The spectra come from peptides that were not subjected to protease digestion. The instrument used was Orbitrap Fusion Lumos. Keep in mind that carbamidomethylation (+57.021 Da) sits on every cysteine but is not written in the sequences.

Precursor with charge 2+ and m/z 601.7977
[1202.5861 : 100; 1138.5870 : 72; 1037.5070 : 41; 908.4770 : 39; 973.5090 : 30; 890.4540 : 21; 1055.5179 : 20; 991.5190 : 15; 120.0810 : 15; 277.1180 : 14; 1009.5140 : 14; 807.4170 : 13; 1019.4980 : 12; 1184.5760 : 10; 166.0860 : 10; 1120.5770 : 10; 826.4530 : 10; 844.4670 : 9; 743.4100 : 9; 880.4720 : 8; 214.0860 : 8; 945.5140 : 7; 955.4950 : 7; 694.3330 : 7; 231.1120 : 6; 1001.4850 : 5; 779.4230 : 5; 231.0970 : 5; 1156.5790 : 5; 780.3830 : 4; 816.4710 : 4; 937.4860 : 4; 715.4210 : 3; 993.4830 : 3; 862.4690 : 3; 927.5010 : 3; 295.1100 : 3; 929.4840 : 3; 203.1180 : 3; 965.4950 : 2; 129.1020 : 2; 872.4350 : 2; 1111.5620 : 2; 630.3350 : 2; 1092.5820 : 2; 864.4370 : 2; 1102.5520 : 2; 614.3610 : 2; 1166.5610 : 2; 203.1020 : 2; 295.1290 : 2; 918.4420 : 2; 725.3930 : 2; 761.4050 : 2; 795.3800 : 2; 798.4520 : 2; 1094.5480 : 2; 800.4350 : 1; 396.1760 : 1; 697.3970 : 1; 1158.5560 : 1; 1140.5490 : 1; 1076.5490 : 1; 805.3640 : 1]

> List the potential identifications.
{"FM(ox)KRDLTEF": "99%"}

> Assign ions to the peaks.
imm. F (120.0810), y1 (166.0860), b2-CH4SO (231.1120), y2-H2O (277.1180), b2 (295.1100), y2 (295.1290), y3 (396.1760), b5-CH4SO (630.3350), b5 (694.3330), a6 (779.4230), y6 (780.3830), b6 (807.4170), b7-CH4SO (844.4670), b7-H2O (890.4540), b8-CH4SO (973.5090), y8-CH4SO (991.5190), a8 (1009.5140), b8-H2O (1019.4980), b8 (1037.5070), y8 (1055.5179), prec (1202.5861)